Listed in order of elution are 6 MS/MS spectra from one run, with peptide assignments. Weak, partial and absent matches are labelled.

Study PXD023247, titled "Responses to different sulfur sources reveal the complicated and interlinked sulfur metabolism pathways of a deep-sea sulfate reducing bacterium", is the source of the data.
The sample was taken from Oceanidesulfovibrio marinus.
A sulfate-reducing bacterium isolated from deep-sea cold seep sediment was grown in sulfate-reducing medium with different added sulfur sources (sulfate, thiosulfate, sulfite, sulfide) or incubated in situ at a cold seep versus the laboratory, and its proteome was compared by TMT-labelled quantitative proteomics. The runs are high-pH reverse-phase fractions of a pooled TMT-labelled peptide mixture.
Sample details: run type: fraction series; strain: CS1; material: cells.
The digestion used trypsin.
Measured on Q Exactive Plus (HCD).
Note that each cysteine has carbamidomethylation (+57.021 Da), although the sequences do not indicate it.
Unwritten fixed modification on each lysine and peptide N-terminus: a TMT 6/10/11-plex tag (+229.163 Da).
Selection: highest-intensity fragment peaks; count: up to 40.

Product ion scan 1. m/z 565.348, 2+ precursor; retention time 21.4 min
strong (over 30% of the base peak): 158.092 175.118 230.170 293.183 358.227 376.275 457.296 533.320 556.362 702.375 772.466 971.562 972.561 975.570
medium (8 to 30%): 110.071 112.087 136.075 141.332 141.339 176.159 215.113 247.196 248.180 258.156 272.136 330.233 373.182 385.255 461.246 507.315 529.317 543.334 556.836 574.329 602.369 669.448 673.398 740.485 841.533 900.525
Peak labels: 112.087 (R-NH3 immonium), 158.092 (y1-NH3), 175.118 (y1), 215.113 (y2-NH3), 230.170 (whole tag), 272.136 (y3-NH3), 330.233 (a1), 358.227 (b1), 373.182 (y4-NH3), 457.296 (b2), 461.246 (y5), 556.362 (b3), 556.836 (prec-NH3 2+), 574.329 (y6), 669.448 (b4), 673.398 (y7), 740.485 (b5), 772.466 (y8), 841.533 (b6)
Top hit: QVVLATGGR
Chance of being right: 99%
Could also be: none

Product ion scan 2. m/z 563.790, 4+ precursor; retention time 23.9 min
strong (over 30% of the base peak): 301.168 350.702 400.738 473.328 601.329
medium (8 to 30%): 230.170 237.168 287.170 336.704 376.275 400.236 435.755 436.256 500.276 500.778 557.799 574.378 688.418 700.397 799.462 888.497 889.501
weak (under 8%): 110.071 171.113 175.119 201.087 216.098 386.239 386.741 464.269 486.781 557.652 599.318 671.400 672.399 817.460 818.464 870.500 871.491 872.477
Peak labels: 110.071 (H immonium), 230.170 (whole tag), 376.275 (y1)
Top hit: RHDETDYSFVPNADK
Chance of being right: 60%
Could also be: something unlisted, 40%

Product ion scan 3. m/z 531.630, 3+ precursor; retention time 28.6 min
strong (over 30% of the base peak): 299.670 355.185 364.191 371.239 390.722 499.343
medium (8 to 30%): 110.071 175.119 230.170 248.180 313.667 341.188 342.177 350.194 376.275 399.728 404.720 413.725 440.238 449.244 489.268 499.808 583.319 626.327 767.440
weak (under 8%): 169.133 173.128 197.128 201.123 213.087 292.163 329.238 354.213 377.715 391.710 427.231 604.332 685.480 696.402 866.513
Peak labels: 110.071 (H immonium), 169.133 (int PV-CO), 173.128 (int TV-CO), 175.119 (y1), 197.128 (int PV), 201.123 (int TV), 213.087 (int PD), 230.170 (whole tag), 292.163 (y5 2+), 313.667 (b3 2+), 329.238 (b1), 354.213 (y3-NH3), 355.185 (b4-H2O 2+), 364.191 (b4 2+), 371.239 (y3), 404.720 (b5-H2O 2+), 413.725 (b5 2+), 440.238 (b6-H2O 2+), 449.244 (b6 2+), 489.268 (b2), 583.319 (y5), 626.327 (b3), 696.402 (y6), 767.440 (y7), 866.513 (y8)
Top hit: VCHTVALPDPVR
Chance of being right: 99%
Could also be: none

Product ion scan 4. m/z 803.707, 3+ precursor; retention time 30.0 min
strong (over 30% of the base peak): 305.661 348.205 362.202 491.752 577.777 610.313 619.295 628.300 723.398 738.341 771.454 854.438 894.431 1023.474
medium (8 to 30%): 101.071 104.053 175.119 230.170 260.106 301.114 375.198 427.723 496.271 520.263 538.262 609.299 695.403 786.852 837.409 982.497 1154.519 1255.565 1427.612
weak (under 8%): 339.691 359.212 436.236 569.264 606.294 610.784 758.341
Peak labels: 101.071 (Q immonium), 104.053 (M immonium), 175.119 (y1), 230.170 (whole tag), 260.106 (int MQ), 301.114 (int QGD), 305.661 (b3 2+), 359.212 (b1), 362.202 (b4 2+), 375.198 (y3), 427.723 (b5 2+), 491.752 (b6 2+), 496.271 (b2), 520.263 (b7 2+), 538.262 (y4), 569.264 (b8-NH3 2+), 577.777 (b8 2+), 609.299 (y5), 610.313 (b3), 619.295 (b9-H2O 2+), 628.300 (b9 2+), 695.403 (a4), 723.398 (b4), 738.341 (y6), 758.341 (b11 2+), 786.852 (b12 2+), 837.409 (y7), 854.438 (b5), 894.431 (y8), 982.497 (b6), 1023.474 (y9), 1154.519 (y10), 1255.565 (y11), 1427.612 (y13)
Top hit: EHNIMQGDTMEGVEAYAER
Chance of being right: 99%
Could also be: none

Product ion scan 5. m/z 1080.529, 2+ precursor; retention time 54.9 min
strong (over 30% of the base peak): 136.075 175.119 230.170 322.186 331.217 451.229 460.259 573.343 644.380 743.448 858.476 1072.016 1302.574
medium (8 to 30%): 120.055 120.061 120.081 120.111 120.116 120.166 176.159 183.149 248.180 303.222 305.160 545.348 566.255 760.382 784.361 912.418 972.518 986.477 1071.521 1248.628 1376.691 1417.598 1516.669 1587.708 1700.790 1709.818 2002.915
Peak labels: 120.081 (F immonium), 175.119 (y1), 230.170 (whole tag), 303.222 (a1), 305.160 (y2-NH3), 322.186 (y2), 331.217 (b1), 451.229 (y3), 460.259 (b2), 545.348 (a3), 566.255 (y4), 573.343 (b3), 644.380 (b4), 743.448 (b5), 784.361 (y6), 858.476 (b6), 912.418 (y7), 972.518 (b7), 1071.521 (prec-H2O 2+), 1072.016 (prec-NH3 2+), 1248.628 (b9), 1302.574 (y10), 1376.691 (b10), 1417.598 (y11), 1516.669 (y12), 1587.708 (y13), 1700.790 (y14), 1709.818 (b13)
Top hit: TELAVDNFEQAFDEFR
Chance of being right: 99%
Could also be: none

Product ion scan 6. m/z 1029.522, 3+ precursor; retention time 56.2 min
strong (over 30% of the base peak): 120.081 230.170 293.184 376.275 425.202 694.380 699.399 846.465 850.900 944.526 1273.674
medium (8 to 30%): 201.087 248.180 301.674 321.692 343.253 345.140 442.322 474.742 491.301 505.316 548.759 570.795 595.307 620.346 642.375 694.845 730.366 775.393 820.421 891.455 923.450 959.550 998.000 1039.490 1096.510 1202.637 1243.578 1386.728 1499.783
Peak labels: 120.081 (F immonium), 230.170 (whole tag), 321.692 (y3 2+), 345.140 (int TEN), 376.275 (y1), 505.316 (y2), 595.307 (b3), 642.375 (y3), 694.380 (b4), 699.399 (y4), 846.465 (y5), 959.550 (y6), 1039.490 (b7), 1096.510 (b8), 1202.637 (y8), 1243.578 (b9), 1273.674 (y9)
Top hit: FM[+15.9949]AVNCAGFTENLLANELFGHEK
Chance of being right: 99%
Could also be: none